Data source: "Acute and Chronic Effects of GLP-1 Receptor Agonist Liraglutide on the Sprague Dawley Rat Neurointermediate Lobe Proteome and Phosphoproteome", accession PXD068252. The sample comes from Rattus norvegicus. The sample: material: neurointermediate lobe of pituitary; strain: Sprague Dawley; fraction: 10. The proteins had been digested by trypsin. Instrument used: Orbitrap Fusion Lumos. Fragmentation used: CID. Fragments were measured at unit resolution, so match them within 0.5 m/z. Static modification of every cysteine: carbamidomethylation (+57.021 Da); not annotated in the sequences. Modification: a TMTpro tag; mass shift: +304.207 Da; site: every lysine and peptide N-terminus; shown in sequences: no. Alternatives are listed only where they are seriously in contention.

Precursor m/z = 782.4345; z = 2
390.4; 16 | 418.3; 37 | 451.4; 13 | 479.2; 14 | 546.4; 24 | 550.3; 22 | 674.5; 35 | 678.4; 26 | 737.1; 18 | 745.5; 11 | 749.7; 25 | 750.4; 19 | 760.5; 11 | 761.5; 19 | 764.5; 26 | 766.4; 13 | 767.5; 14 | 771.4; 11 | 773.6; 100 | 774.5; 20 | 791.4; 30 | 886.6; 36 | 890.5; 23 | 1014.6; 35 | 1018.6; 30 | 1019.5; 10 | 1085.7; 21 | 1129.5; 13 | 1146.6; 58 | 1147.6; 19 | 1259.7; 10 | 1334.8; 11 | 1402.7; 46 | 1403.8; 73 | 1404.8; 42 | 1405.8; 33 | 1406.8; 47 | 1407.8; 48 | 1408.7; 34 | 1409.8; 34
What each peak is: y4 (479.2); y5 +A (550.3); y6 +Q (678.4); y7 +L (791.4); y8 +V (890.5); y9 +Q (1018.6); y10 +Q (1146.6); b1 +L (418.3); b2 +Q (546.4); b3 +Q (674.5); b5 +VL (886.6); b6 +Q (1014.6); b7 +A (1085.7); y10-NH3 (1129.5); a1 (390.4); a4 (745.5); y9 iso1 (1019.5); y10 iso1 (1147.6)
Candidate peptides:
  LQQVLQAGCSR: 0.99
Modifications: only the fixed ones
Molecular formula: C59[13C]7H115N19[15N]2O20S
Calculated monoisotopic mass: 1562.8524 Da
Matched intensity: 41%
Cleavages seen: 7 of 10
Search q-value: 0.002
Protein: Angiotensin-converting enzyme (Ace, P47820)
Species: Rattus norvegicus
Order not fixed by the main ion series: G8-R11